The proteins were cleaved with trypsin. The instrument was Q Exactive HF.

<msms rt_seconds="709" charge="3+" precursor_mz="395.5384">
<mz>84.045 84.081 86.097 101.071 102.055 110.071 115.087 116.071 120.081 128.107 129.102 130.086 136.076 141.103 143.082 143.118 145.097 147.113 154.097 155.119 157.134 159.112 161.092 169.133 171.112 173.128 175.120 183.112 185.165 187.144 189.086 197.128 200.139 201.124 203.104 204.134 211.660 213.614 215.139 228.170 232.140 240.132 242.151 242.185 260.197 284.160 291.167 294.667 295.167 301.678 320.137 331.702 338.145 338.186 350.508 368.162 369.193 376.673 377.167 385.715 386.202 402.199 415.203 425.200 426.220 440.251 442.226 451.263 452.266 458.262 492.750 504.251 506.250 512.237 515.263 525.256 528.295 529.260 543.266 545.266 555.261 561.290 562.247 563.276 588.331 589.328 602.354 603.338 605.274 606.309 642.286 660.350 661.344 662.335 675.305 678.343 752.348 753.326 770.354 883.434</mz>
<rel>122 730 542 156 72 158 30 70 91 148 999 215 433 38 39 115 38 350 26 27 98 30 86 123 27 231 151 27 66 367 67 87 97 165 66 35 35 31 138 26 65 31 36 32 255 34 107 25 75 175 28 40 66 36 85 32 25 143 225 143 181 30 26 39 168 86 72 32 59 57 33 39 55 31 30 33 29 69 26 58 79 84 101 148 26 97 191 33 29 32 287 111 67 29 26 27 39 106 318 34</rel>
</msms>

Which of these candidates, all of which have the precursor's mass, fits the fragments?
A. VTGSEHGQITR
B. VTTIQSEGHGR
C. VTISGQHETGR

B; VTTIQSEGHGR. Matched ions (b and y): 4 for A, 13 for B and 6 for C.

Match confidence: 0.99
Assigned peaks:
imm. E-H2O	84.05
imm. L/I	86.10
imm. Q	101.07
imm. E	102.06
imm. H	110.07
a2	173.13
y1	175.12
b2-H2O	183.11
b2	201.12
y4^2+	213.61
y2	232.14
b3-H2O	284.16
y3	369.19
y7-H2O^2+	376.67
y7-NH3^2+	377.17
y4	426.22
y8^2+	442.23
y9^2+	492.75
y10^2+	543.27
y5	555.26
y6	642.29
y7-H2O	752.35
y7-NH3	753.33
y7	770.35
y8	883.43